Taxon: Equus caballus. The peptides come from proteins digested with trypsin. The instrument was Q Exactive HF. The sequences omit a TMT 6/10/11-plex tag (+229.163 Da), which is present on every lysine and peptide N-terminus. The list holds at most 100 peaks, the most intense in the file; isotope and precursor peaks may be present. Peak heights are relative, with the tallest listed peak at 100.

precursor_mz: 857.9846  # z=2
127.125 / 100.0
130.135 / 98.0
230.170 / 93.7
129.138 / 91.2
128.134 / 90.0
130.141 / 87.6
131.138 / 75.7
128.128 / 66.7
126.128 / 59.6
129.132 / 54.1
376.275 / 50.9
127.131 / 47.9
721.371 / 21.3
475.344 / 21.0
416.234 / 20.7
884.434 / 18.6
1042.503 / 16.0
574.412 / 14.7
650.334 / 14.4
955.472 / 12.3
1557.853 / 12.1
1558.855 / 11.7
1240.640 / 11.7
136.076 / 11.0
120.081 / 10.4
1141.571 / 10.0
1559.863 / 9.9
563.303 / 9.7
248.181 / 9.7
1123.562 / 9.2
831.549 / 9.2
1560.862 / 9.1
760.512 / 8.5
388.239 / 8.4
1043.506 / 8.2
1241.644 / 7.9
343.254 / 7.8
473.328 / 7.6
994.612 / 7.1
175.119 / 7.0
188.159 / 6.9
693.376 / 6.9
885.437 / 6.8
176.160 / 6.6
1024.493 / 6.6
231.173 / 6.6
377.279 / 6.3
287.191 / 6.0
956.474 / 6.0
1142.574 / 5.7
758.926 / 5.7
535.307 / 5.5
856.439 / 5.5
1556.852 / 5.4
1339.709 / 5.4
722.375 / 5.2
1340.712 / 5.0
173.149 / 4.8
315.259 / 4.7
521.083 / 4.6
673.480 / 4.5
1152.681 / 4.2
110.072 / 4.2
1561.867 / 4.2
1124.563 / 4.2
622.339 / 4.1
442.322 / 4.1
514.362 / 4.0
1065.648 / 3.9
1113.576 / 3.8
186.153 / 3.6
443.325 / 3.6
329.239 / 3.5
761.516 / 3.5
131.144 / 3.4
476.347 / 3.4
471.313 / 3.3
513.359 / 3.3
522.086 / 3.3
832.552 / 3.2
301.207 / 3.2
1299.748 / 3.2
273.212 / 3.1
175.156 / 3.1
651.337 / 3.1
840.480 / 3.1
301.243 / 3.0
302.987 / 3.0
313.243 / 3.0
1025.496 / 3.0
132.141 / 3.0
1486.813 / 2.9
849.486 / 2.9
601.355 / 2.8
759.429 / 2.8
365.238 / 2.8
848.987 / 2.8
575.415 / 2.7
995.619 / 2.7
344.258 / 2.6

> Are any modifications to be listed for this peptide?
None to report.

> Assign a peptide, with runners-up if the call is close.
GEFSAYASVVVK
Probability: 0.99
Lower-ranked matches: none close

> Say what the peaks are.
F immonium = 120.081, reporter = 126.128, reporter = 127.125, reporter = 127.131, reporter = 128.128, reporter = 128.134, reporter = 129.132, reporter = 129.138, reporter = 130.135, reporter = 130.141, reporter = 131.138, reporter = 131.144, reporter iso1 = 132.141, Y immonium = 136.076, whole tag = 230.170, whole tag iso1 = 231.173, b1 = 287.191, y1 = 376.275, y1 iso1 = 377.279, a2 = 388.239, b2 = 416.234, y2 = 475.344, y2 iso1 = 476.347, a3 = 535.307, b3 = 563.303, y3 = 574.412, y3 iso1 = 575.415, a4 = 622.339, b4 = 650.334, b4 iso1 = 651.337, y4 = 673.480, a5 = 693.376, b5 = 721.371, b5 iso1 = 722.375, y5 = 760.512, y5 iso1 = 761.516, y6 = 831.549, y6 iso1 = 832.552, p-H2O++ = 848.987, p-H2O++ iso1 = 849.486, a6 = 856.439, b6 = 884.434, b6 iso1 = 885.437, b7 = 955.472, b7 iso1 = 956.474, y7 = 994.612, y7 iso1 = 995.619, b8-H2O = 1024.493, b8-H2O iso1 = 1025.496, b8 = 1042.503, b8 iso1 = 1043.506, y8 = 1065.648, a9 = 1113.576, b9-H2O = 1123.562, b9-H2O iso1 = 1124.563, b9 = 1141.571, b9 iso1 = 1142.574, y9 = 1152.681, b10 = 1240.640, b10 iso1 = 1241.644, y10 = 1299.748, b11 = 1339.709, b11 iso1 = 1340.712

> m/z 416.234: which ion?
The ion at m/z 416.234 is b2, corresponding to the first 2 residues (GE), charge 1+.

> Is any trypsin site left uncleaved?
Zero.

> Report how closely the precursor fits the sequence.
m/z calculated: 857.9926. Resulting error: -9.4 ppm.